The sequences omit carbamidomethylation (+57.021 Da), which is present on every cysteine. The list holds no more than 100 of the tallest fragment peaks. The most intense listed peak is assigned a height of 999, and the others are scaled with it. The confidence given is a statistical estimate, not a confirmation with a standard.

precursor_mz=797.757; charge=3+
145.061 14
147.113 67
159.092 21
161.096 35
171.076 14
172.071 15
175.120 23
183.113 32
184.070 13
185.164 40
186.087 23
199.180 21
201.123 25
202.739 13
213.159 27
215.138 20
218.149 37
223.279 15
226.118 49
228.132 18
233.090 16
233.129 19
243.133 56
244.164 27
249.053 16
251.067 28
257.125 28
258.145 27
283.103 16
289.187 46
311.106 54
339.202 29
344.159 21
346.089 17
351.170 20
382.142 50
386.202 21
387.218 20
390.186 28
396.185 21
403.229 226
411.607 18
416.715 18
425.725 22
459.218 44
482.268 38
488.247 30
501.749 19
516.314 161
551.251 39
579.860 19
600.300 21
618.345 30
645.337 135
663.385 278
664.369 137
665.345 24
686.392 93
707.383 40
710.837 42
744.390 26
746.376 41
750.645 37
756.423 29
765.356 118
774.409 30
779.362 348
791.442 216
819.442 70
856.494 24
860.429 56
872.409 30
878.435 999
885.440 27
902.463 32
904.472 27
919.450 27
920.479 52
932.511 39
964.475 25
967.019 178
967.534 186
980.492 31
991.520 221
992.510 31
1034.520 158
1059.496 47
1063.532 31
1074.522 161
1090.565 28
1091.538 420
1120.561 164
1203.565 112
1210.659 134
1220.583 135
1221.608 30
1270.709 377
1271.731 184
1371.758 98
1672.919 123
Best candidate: LSGSNPYTTVTPQIINSK(+14.02)WE(+14.02)K, 35%
Matched peaks: 147.113 y1, 159.092 immonium W, 183.113 b2-H2O, 201.123 b2, 258.145 b3, 459.218 b5, 686.392 y11++, 819.442 y6, 932.511 y7, 967.019 y16++, 1270.709 y10, 1371.758 y11, 1672.919 y14

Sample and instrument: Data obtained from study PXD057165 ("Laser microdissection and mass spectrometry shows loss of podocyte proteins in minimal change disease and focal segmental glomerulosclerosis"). Organism(s): Homo sapiens. The peptides come from proteins digested with trypsin. Data were collected on Q Exactive.